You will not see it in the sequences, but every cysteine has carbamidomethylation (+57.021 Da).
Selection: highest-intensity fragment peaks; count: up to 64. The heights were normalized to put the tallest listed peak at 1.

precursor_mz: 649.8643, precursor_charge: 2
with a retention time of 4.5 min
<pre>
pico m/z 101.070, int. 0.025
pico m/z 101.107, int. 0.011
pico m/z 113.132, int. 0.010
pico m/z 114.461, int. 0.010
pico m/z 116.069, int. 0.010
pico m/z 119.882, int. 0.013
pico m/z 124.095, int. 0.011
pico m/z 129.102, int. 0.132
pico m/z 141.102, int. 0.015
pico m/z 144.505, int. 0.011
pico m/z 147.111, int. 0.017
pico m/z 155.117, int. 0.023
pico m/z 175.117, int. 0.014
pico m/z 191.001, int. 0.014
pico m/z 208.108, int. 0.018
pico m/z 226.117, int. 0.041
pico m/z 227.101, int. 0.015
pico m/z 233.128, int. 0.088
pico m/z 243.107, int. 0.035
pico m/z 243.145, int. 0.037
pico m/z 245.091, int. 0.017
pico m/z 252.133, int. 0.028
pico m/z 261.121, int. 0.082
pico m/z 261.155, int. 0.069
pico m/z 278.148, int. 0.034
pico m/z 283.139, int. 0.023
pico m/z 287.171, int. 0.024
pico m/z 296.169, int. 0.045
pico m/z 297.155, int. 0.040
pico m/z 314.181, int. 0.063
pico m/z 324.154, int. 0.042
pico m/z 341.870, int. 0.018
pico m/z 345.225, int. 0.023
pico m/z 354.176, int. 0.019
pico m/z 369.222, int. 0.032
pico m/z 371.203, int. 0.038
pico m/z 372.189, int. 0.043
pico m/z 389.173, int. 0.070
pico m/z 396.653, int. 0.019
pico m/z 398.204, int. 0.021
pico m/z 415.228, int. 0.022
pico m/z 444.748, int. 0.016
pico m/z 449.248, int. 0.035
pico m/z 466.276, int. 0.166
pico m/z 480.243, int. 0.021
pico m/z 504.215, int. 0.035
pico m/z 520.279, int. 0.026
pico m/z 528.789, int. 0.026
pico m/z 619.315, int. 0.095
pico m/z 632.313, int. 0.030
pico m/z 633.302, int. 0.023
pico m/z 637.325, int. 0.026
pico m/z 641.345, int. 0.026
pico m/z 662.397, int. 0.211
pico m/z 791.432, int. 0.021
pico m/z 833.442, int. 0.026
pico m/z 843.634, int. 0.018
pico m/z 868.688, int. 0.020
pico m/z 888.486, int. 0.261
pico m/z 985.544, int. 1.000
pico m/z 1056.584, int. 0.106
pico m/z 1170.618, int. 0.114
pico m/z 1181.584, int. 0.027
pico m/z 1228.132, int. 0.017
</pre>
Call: KNAPPEPVPPPR
P(correct): 0.99
Alternative assignments: n/a
Modified residues: none
Elemental formula: C59H95N17O16
Matched intensity: 69%
Bonds covered: 9 of 11
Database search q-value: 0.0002
Neutral mass: 1297.714 Da
Peak identities: y1 at 175.117; y3 at 369.222; y4 at 466.276; y6 at 662.397; y7 at 791.432; y8 at 888.486; y8^2 at 444.748; y9 at 985.544; y10 at 1056.584; y10^2 at 528.789; y11 at 1170.618; b2 at 243.145; b3 at 314.181; b6 at 637.325; b8 at 833.442; y4-17 at 449.248; y10-17^2 at 520.279; b2-17 at 226.117; b3-18 at 296.169; b3-17 at 297.155; b6-18 at 619.315; a1 at 101.107; p-17^2 at 641.345; int(PE) at 227.101; int(NAP) at 283.139; int(PPE) at 324.154

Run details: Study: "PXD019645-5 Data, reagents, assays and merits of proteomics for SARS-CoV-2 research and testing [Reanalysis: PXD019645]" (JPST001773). Cell lysate digested and fractionated offline (about 48 fractions); fractions analysed by LC-MS/MS on an Orbitrap Fusion Lumos, processed with MaxQuant. The peptides come from proteins digested with trypsin. Acquisition instrument: Orbitrap Fusion Lumos.